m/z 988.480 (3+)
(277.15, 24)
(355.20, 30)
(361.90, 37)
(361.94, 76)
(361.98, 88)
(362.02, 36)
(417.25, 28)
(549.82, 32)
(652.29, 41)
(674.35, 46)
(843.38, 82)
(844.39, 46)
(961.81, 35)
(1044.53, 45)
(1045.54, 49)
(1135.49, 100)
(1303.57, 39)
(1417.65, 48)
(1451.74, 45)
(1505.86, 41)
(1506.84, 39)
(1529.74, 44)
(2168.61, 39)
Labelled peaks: y3 +LER 417.25 | y5 +EQ 674.35 | y8 +QEL 1044.53 | y12 1529.74 | b7 843.38 | b9 +YE 1135.49 | b11-H2O 1303.57 | b11-H2O(2+) 652.29 | b12-NH3 1417.65 | y8 isotope 1045.54
Possible identities:
1. HQYNQTAYEVSILENEQELEQLER (90%)
PTMs: none
Calculated monoisotopic mass: 2962.3945 Da
Share of listed intensity explained: 48%
Bonds covered: 6 of 23
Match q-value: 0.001
Order not shown by the fragments: H1-A7, Y8-E9, V10-I12, L13-E16, Q17-L19, E20-Q21, L22-R24

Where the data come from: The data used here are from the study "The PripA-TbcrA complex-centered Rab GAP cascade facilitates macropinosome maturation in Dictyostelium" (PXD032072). Sample origin: Dictyostelium discoideum. Proteolysis was carried out with trypsin. Precursors were fragmented using HCD; instrument: Q Exactive.